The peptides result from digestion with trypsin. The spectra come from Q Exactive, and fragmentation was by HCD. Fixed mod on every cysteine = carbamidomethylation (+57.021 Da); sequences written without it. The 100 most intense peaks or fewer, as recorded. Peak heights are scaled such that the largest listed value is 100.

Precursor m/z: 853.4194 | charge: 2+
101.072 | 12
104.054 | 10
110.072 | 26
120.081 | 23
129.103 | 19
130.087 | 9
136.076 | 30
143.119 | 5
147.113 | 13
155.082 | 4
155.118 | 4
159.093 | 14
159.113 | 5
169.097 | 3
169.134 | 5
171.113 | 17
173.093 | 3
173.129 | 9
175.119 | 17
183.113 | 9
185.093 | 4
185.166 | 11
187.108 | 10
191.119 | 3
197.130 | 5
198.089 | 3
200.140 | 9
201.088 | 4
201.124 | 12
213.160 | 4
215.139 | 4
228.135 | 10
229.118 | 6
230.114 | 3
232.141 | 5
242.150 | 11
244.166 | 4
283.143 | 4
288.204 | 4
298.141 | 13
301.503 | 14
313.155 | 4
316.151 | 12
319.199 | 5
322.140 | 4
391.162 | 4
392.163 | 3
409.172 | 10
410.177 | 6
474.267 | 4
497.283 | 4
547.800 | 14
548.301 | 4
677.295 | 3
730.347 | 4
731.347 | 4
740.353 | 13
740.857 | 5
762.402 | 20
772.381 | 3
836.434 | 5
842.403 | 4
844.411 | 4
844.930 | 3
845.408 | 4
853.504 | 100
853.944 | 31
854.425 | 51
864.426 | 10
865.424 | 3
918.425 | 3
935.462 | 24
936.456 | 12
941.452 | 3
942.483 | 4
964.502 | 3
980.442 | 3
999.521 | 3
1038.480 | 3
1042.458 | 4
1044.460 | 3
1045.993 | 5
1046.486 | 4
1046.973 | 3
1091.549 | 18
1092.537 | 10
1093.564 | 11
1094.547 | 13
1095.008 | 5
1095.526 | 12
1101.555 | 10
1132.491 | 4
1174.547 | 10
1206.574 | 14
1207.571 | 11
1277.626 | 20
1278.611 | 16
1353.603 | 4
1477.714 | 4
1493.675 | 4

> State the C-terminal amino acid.
Arginine (R)

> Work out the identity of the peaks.
* 175.119 = y1 +R
* 232.141 = y2 +G
* 474.267 = y4 +LE
* 864.426 = y7 +NFE
* 935.462 = y8 +A
* 1091.549 = y10 +GV
* 1206.574 = y11 +D
* 1277.626 = y12 +A
* 1477.714 = y14 +SI
* 229.118 = b2 +ID
* 316.151 = b3 +S
* 918.425 = y8-NH3
* 298.141 = b3-H2O
* 201.124 = a2
* 844.411 = parent-H2O^2
* 228.135 = internal-GVA
* 391.162 = internal-NFE
* 120.081 = immonium F
* 865.424 = y7 iso1
* 1207.571 = y11 iso1

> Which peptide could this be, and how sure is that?
IDSIADGVANFELEGR
Match confidence: confident, 99%